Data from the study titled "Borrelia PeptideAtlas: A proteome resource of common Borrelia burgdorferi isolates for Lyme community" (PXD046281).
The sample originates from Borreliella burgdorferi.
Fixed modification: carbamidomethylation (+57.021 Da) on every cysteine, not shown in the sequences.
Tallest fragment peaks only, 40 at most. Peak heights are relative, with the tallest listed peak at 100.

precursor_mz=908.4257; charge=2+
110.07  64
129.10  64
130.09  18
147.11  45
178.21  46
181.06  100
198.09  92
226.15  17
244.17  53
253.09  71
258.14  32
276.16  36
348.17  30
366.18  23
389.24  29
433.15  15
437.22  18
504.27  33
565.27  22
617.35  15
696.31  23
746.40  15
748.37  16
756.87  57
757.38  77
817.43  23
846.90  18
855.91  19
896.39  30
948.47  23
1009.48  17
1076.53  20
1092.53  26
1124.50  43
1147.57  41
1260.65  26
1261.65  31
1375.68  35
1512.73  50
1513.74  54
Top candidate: (+42.01)-NM(+15.99)HDLAQMAEIDLEK
Est. probability: 90%
Modified residues: acetylation on the N-terminus and oxidation on M2
Formula: C75H122N20O28S2
Mass error: +10.4 ppm
Backbone bonds with an ion: 13 of 14
Order not fixed by the main ion series: N1-M2
What each peak is:
mz,ion
757.38,y13^2 iso1
253.09,HD internal
129.10,y1-18
110.07,immonium H
756.87,y13^2
1513.74,y13 iso1
1512.73,y13
147.11,y1
1147.57,y10
276.16,y2
1375.68,y12
504.27,y4
258.14,y2-18
1261.65,y11 iso1
389.24,y3
1260.65,y11
948.47,y8
366.18,HDL internal
817.43,y7
1076.53,y9
130.09,y1-17
437.22,HDLA internal
617.35,y5
746.40,y6